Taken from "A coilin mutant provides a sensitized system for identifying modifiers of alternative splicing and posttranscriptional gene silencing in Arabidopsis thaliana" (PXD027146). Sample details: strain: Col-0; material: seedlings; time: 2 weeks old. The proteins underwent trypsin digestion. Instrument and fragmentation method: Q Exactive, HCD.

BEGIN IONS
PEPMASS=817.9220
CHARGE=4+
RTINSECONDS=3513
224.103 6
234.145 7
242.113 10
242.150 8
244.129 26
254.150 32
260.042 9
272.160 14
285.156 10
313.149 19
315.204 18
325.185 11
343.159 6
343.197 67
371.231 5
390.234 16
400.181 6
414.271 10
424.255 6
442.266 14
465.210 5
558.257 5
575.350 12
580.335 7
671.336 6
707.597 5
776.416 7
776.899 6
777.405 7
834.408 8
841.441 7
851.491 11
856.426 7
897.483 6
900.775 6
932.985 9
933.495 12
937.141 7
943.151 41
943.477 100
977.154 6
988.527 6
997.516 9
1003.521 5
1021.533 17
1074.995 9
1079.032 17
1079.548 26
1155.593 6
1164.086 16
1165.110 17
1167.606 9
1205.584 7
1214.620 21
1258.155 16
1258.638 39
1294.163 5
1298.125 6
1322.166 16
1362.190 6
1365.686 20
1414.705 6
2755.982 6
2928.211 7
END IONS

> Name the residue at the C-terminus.
Lysine, K.

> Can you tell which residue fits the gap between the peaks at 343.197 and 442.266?
With a residue mass of 99.068, valine (V) matches the gap of 99.069.

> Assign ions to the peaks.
{"int PSG-H2O": 224.103, "y2": 234.145, "int PSG": 242.113, "int AAV": 242.150, "int TAA": 244.129, "b3-H2O": 254.150, "b3": 272.160, "int PSGA": 313.149, "y3-H2O": 315.204, "b4-H2O": 325.185, "b4": 343.197, "y4": 390.234, "int PSGAS": 400.181, "a5": 414.271, "b5-H2O": 424.255, "b5": 442.266, "y6": 575.350, "y15²⁺": 776.416, "b10": 841.441, "y8": 851.491, "y17²⁺": 897.483, "y18²⁺": 932.985, "y18²⁺ isotope": 933.495, "y28³⁺": 943.151, "y28³⁺ isotope": 943.477, "y19-H2O²⁺": 988.527, "y19²⁺": 997.516, "y20²⁺": 1079.032, "y22-NH3²⁺": 1155.593, "y22²⁺": 1164.086, "y12": 1167.606, "y23²⁺": 1214.620, "y24²⁺": 1258.155, "y26²⁺": 1322.166, "y27²⁺": 1365.686}

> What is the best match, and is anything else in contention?
VTAAVPSGASTGIYEALELRDGGSDYLGKGVSK - confident, 99%

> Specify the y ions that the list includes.
y2, y4, y6, y8, y12, y15, y17, y18, y19, y20, y22, y23, y24, y26, y27 and y28.

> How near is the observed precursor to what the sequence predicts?
The calculated m/z is 817.9229, so the error is -1.0 ppm.

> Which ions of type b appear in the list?
b3, b4, b5 and b10.